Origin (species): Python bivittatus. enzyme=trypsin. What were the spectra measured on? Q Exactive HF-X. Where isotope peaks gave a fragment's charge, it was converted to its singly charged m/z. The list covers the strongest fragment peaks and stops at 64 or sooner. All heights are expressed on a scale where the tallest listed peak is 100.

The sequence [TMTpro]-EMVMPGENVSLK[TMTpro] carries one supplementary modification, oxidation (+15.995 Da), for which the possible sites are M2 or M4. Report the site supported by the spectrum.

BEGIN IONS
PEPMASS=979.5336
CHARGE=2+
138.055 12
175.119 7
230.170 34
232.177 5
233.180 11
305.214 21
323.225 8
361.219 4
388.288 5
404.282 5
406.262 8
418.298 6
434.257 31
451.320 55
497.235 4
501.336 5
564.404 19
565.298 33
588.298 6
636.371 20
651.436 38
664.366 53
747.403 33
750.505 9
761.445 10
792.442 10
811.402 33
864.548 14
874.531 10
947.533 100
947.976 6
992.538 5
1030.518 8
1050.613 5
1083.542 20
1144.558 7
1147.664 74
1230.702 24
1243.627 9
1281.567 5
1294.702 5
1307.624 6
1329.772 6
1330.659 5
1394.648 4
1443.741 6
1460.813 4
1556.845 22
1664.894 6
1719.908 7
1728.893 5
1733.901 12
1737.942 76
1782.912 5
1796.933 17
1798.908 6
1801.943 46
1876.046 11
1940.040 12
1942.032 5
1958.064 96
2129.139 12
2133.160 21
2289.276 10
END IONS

The site turns out to be M4: [TMTpro]-EMVM[Oxidation]PGENVSLK[TMTpro]. A fit to b2 at 565.298, b3 at 664.366 and y9 at 1294.702 is obtained with M4 and not with M2.

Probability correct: 0.99
Peak annotations: 305.214 whole tag, 406.262 a1, 434.257 b1, 451.320 y1, 497.235 internal-PGENV, 564.404 y2, 565.298 b2, 636.371 a3, 651.436 y3, 664.366 b3, 747.403 b4-CH4SO, 750.505 y4, 811.402 b4, 864.548 y5, 947.533 precursor-CH4SO(2+), 1030.518 b7-CH4SO, 1050.613 y7, 1144.558 b8-CH4SO, 1147.664 y8, 1230.702 y9-CH4SO, 1243.627 b9-CH4SO, 1294.702 y9, 1307.624 b9, 1329.772 y10-CH4SO, 1330.659 b10-CH4SO, 1443.741 b11-CH4SO, 1460.813 y11-CH4SO, 1958.064 precursor